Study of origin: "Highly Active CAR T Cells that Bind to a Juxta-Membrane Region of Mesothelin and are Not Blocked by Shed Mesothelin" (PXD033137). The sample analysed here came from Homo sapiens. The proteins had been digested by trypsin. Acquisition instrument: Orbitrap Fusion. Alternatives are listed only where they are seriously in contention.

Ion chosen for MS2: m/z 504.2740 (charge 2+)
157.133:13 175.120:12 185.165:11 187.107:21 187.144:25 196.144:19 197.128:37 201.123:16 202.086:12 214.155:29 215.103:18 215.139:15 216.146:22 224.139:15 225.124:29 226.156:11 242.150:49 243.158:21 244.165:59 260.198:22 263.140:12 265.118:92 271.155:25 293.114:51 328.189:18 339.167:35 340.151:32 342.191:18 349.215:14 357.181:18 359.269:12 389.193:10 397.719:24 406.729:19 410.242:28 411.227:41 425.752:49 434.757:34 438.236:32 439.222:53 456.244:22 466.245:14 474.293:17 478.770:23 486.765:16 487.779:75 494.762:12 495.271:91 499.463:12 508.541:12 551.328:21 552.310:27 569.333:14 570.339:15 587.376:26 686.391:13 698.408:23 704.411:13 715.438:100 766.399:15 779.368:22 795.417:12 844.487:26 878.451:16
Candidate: YEQLDVLK (confidence 99%)
Precursor error: -0.1 ppm
Explained intensity: 31%
Cleavages seen: 6 of 7
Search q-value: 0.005
Source protein: Mesothelin (MSLN, Q13421)
Protein positions: 346-353
Species: Homo sapiens
Ion assignments:
260.198: y2
265.118: a2
293.114: b2
328.189: int LDV
349.215: y6-H2O²⁺
357.181: int QLD
359.269: y3
456.244: int QLDV
474.293: y4
495.271: prec-H2O²⁺
587.376: y5
698.408: y6-NH3
715.438: y6
844.487: y7